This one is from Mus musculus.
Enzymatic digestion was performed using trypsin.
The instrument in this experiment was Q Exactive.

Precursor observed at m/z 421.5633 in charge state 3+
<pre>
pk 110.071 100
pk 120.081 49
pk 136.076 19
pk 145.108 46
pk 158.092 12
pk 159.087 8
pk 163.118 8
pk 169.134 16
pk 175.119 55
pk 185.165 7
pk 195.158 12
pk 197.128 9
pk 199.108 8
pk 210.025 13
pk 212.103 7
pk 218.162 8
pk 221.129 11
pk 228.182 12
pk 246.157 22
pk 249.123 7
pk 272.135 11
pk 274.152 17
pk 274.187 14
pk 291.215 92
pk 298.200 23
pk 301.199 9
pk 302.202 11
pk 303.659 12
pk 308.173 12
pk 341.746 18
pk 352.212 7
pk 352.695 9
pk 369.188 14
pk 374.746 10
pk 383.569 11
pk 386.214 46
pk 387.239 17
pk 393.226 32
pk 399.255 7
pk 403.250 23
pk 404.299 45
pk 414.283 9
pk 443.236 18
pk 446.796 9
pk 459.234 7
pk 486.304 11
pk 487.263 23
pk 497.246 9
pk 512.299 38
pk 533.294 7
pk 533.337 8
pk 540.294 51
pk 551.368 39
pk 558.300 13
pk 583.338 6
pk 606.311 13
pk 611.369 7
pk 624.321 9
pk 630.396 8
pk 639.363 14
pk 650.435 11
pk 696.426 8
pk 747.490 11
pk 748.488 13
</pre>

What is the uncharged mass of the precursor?
Taking the proton mass 1.00728 off the m/z and then multiplying by 3 gives 1261.668 Da.

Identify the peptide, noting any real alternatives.
[+144.1021]-TFFVHTPNR - 99%

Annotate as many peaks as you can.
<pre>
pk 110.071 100 [imm. H]
pk 120.081 49 [imm. F]
pk 136.076 19 [?]
pk 145.108 46 [cleaved tag]
pk 158.092 12 [y1-NH3]
pk 159.087 8 [?]
pk 163.118 8 [?]
pk 169.134 16 [?]
pk 175.119 55 [y1]
pk 185.165 7 [?]
pk 195.158 12 [?]
pk 197.128 9 [?]
pk 199.108 8 [int(TP)]
pk 210.025 13 [?]
pk 212.103 7 [int(PN)]
pk 218.162 8 [a1]
pk 221.129 11 [?]
pk 228.182 12 [?]
pk 246.157 22 [b1]
pk 249.123 7 [?]
pk 272.135 11 [y2-NH3]
pk 274.152 17 [?]
pk 274.187 14 [?]
pk 291.215 92 [?]
pk 298.200 23 [?]
pk 301.199 9 [?]
pk 302.202 11 [?]
pk 303.659 12 [y5-H2O++]
pk 308.173 12 [?]
pk 341.746 18 [?]
pk 352.212 7 [?]
pk 352.695 9 [?]
pk 369.188 14 [y3-NH3]
pk 374.746 10 [?]
pk 383.569 11 [?]
pk 386.214 46 [y3]
pk 387.239 17 [?]
pk 393.226 32 [b2]
pk 399.255 7 [?]
pk 403.250 23 [?]
pk 404.299 45 [?]
pk 414.283 9 [?]
pk 443.236 18 [?]
pk 446.796 9 [?]
pk 459.234 7 [?]
pk 486.304 11 [?]
pk 487.263 23 [y4]
pk 497.246 9 [?]
pk 512.299 38 [a3]
pk 533.294 7 [?]
pk 533.337 8 [?]
pk 540.294 51 [b3]
pk 551.368 39 [?]
pk 558.300 13 [?]
pk 583.338 6 [?]
pk 606.311 13 [y5-H2O]
pk 611.369 7 [a4]
pk 624.321 9 [y5]
pk 630.396 8 [?]
pk 639.363 14 [b4]
pk 650.435 11 [?]
pk 696.426 8 [?]
pk 747.490 11 [?]
pk 748.488 13 [?]
</pre>